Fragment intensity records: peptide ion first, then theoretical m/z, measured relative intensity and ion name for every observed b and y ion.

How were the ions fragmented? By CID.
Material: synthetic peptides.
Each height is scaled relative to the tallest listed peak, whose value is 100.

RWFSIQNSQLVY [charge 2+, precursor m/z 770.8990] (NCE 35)
281.150, Intensität 3.0 y2
343.188, Intensität 2.0 b2
490.256, Intensität 4.0 b3
522.292, Intensität 1.0 y4
574.286, Intensität 6.0 b9(2+)
577.288, Intensität 2.0 b4
609.324, Intensität 2.0 y5
630.828, Intensität 61.0 b10(2+)
680.362, Intensität 100.0 b11(2+)
690.372, Intensität 11.0 b5
723.367, Intensität 2.0 y6
818.431, Intensität 7.0 b6
851.426, Intensität 5.0 y7
932.474, Intensität 4.0 b7
1019.506, Intensität 3.0 b8
1051.542, Intensität 1.0 y9
1147.564, Intensität 7.0 b9
1260.648, Intensität 10.0 b10

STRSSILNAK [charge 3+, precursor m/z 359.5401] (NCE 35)
147.113, Intensität 6.0 y1
173.098, Intensität 2.0 b3(2+)
189.087, Intensität 4.0 b2
216.614, Intensität 2.0 b4(2+)
218.150, Intensität 3.0 y2
223.142, Intensität 16.0 y4(2+)
260.130, Intensität 6.0 b5(2+)
279.684, Intensität 12.0 y5(2+)
316.672, Intensität 22.0 b6(2+)
323.200, Intensität 2.0 y6(2+)
332.193, Intensität 21.0 y3
345.188, Intensität 8.0 b3
373.214, Intensität 5.0 b7(2+)
430.235, Intensität 3.0 b8(2+)
432.220, Intensität 3.0 b4
445.277, Intensität 100.0 y4
495.291, Intensität 12.0 y9(2+)
519.252, Intensität 13.0 b5
558.361, Intensität 8.0 y5
632.336, Intensität 13.0 b6

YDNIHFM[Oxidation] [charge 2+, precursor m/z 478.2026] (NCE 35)
166.053, Intensität 7.0 y1
279.098, Intensität 24.0 b2
313.122, Intensität 14.0 y2
393.140, Intensität 87.0 b3
395.680, Intensität 2.0 b6(2+)
450.181, Intensität 100.0 y3
506.225, Intensität 4.0 b4
563.265, Intensität 10.0 y4
643.283, Intensität 11.0 b5
677.308, Intensität 54.0 y5
790.352, Intensität 8.0 b6
792.334, Intensität 19.0 y6

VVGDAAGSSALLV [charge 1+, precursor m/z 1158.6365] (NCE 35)
570.288, Intensität 1.0 b7
646.377, Intensität 2.0 y7
657.320, Intensität 5.0 b8
717.414, Intensität 2.0 y8
744.352, Intensität 3.0 b9
788.451, Intensität 2.0 y9
815.389, Intensität 11.0 b10
928.473, Intensität 49.0 b11
960.500, Intensität 5.0 y11
1041.557, Intensität 100.0 b12

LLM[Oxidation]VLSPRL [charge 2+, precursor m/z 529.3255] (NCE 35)
227.175, Intensität 9.0 b2
288.203, Intensität 1.0 y2
374.211, Intensität 23.0 b3
385.256, Intensität 23.0 y3
416.241, Intensität 69.0 y7(2+)
463.778, Intensität 16.0 b8(2+)
472.288, Intensität 100.0 y4
473.279, Intensität 56.0 b4
585.372, Intensität 45.0 y5
586.363, Intensität 65.0 b5
673.395, Intensität 12.0 b6
684.440, Intensität 41.0 y6
831.476, Intensität 31.0 y7
926.549, Intensität 2.0 b8

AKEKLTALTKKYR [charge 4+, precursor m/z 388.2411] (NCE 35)
175.119, Intensität 4.2 y1
200.139, Intensität 12.5 b2
233.642, Intensität 18.8 y3(2+)
285.684, Intensität 27.1 b5(2+)
293.852, Intensität 2.1 y7(3+)
297.690, Intensität 4.2 y4(2+)
327.534, Intensität 10.4 y8(3+)
329.182, Intensität 8.3 b3
336.208, Intensität 4.2 b6(2+)
338.182, Intensität 33.3 y2
348.214, Intensität 14.6 y5(2+)
362.229, Intensität 10.4 b10(3+)
365.229, Intensität 20.8 y9(3+)
371.727, Intensität 12.5 b7(2+)
404.756, Intensität 25.0 y6(2+)
407.927, Intensität 8.3 y10(3+)
428.269, Intensität 4.2 b8(2+)
440.274, Intensität 58.3 y7(2+)
450.942, Intensität 50.0 y11(3+)
457.277, Intensität 20.8 b4
459.282, Intensität 10.4 b12(3+)
466.277, Intensität 33.3 y3
478.792, Intensität 8.3 b9(2+)
490.798, Intensität 100.0 y8(2+)
493.640, Intensität 79.2 y12(3+)
542.840, Intensität 4.2 b10(2+)
547.340, Intensität 45.8 y9(2+)
570.361, Intensität 4.2 b5
594.372, Intensität 8.3 y4
611.388, Intensität 4.2 y10(2+)
675.909, Intensität 4.2 y11(2+)
695.420, Intensität 6.2 y5
956.578, Intensität 2.1 b9